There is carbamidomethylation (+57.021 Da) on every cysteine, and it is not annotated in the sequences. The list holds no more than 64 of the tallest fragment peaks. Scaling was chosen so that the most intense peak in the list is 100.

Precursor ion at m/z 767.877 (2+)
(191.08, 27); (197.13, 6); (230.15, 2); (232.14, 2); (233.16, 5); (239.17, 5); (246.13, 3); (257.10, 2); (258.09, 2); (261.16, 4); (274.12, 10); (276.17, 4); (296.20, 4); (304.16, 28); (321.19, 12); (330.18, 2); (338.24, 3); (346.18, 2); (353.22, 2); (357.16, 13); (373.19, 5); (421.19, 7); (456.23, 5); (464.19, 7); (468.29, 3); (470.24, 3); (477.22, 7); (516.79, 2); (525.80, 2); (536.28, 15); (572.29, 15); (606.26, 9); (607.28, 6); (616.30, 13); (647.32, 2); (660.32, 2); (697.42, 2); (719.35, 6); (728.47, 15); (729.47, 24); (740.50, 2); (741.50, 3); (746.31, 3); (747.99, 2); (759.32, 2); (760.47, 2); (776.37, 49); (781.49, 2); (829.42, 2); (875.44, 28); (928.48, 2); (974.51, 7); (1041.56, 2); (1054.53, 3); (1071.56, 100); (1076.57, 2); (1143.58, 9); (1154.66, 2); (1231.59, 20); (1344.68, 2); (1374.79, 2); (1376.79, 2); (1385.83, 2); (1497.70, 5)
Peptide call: [Carbamyl]-FICPVVGLEMNGR 0.99
Modifications: carbamylation on the N-terminus
Explained intensity: 70%
Cleavages seen: 11 of 12
What each peak is: 191.08 b1+ | 197.13 internal-PV | 232.14 y2+ | 246.13 internal-IC-CO | 258.09 internal-CP | 274.12 internal-IC | 276.17 a2+ | 296.20 internal-PVV | 304.16 b2+ | 346.18 y3+ | 353.22 internal-PVVG | 357.16 internal-CPV | 456.23 internal-CPVV | 464.19 b3+ | 470.24 internal-ICPV | 477.22 y4+ | 536.28 y10++ | 606.26 y5+ | 616.30 y11++ | 660.32 b5+ | 719.35 y6+ | 776.37 y7+ | 875.44 y8+ | 974.51 y9+ | 1054.53 y10-NH3+ | 1071.56 y10+ | 1231.59 y11+ | 1344.68 y12+

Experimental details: Sample from Homo sapiens. BT-474 cell lysates digested; full proteome fractionated by hydrophilic strong anion exchange (24 fractions) and phosphopeptides enriched and fractionated (4 fractions); LC-MS/MS on a Q Exactive. Recorded for this sample: strain: BT-474; material: cultured breast cancer cells; extract: full proteome, hydrophilic strong anion exchange fractionation; fraction: 5. Digested with trypsin. Spectra were acquired by HCD fragmentation.